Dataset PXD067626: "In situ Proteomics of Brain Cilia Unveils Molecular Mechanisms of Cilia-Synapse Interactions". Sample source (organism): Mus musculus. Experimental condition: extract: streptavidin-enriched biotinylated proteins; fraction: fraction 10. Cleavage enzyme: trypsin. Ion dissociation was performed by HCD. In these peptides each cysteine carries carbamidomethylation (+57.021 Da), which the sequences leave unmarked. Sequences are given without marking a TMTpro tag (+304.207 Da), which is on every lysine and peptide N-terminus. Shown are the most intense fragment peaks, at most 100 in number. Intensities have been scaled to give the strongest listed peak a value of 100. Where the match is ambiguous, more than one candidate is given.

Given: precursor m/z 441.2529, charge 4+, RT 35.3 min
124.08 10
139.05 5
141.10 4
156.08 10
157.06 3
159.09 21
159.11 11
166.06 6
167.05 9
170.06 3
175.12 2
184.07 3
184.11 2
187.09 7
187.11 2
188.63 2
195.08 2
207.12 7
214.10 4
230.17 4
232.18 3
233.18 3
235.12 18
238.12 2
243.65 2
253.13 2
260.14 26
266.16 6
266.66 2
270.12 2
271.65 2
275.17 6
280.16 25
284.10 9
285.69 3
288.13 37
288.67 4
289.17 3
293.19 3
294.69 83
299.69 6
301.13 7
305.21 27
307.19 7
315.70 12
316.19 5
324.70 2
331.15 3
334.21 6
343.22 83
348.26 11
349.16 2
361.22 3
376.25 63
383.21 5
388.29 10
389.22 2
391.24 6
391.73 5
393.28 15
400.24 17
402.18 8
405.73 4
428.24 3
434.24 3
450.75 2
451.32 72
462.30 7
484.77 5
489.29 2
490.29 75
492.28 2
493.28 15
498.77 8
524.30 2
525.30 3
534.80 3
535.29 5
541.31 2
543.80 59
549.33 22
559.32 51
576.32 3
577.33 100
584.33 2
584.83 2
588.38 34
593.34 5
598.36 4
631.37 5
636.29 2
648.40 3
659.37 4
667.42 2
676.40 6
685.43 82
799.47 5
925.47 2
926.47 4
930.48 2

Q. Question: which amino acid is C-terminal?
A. The residue is lysine (K).

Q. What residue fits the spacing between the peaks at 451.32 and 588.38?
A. The gap equals 137.06 and corresponds to histidine (H), which has a residue mass of 137.06.

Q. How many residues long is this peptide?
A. Residues: 10.

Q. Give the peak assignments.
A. {"y1": 451.32, "y2": 588.38, "y2(2+)": 294.69, "y3": 685.43, "y3(2+)": 343.22, "y4": 799.47, "y4(2+)": 400.24, "y5(2+)": 493.28, "y6(2+)": 543.80, "y7(2+)": 593.34, "b1": 376.25, "b2": 490.29, "b3": 577.33, "b4": 676.40, "y3-H2O": 667.42, "y4-NH3(2+)": 391.73, "y5-NH3(2+)": 484.77, "y6-H2O(2+)": 534.80, "y6-NH3(2+)": 535.29, "y7-H2O(2+)": 584.33, "y7-NH3(2+)": 584.83, "b3-H2O": 559.32, "b4-NH3": 659.37, "a1": 348.26, "a2": 462.30, "a3": 549.33, "a4": 648.40, "int SV-CO": 159.11, "int SV": 187.11, "int PH-CO": 207.12, "int PH": 235.12, "int TW-CO": 260.14, "int TW-H2O": 270.12, "int TW": 288.13, "int WN": 301.13, "int NPH": 349.16, "int TWN": 402.18, "immonium W": 159.09, "cleaved tag": 305.21}

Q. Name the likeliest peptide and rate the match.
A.
* ANSVTWNPHK: 99%